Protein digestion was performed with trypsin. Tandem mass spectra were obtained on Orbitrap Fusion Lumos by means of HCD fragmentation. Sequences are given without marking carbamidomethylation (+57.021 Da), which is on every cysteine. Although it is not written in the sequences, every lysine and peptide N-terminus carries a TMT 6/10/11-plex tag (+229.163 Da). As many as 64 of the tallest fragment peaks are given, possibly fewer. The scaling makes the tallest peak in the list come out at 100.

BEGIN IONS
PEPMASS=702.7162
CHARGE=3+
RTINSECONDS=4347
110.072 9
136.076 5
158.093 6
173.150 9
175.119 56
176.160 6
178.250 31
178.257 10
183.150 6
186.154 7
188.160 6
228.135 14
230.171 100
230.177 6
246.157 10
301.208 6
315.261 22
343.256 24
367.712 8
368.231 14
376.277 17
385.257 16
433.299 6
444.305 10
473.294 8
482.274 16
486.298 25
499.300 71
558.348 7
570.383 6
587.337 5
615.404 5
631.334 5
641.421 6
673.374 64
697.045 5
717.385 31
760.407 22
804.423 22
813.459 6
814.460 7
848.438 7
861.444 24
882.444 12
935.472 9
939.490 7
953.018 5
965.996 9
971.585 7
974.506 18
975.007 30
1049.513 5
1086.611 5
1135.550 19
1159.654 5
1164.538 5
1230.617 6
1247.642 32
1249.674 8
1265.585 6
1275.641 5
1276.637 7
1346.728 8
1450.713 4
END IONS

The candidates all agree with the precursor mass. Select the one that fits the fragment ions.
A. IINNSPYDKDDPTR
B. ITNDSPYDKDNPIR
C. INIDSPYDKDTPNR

Answer: B
Number of matched b and y ions: 4 for A, 18 for B and 4 for C.

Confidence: 0.99
Explained peaks: 136.076 (imm. Y), 158.093 (y1-NH3), 175.119 (y1), 230.171 (cleaved tag), 315.261 (a1), 343.256 (b1), 368.231 (y3-NH3), 385.257 (y3), 444.305 (b2), 473.294 (int DK), 482.274 (y4-NH3), 486.298 (y6^2+), 499.300 (y4), 558.348 (b3), 587.337 (int KDN), 673.374 (b4), 697.045 (precursor-NH3^3+), 717.385 (y10^2+), 760.407 (b5), 804.423 (b10^2+), 848.438 (int PYDKD), 861.444 (b11^2+), 882.444 (y13^2+), 971.585 (y6), 1086.611 (y7), 1135.550 (b8), 1249.674 (y8), 1346.728 (y9)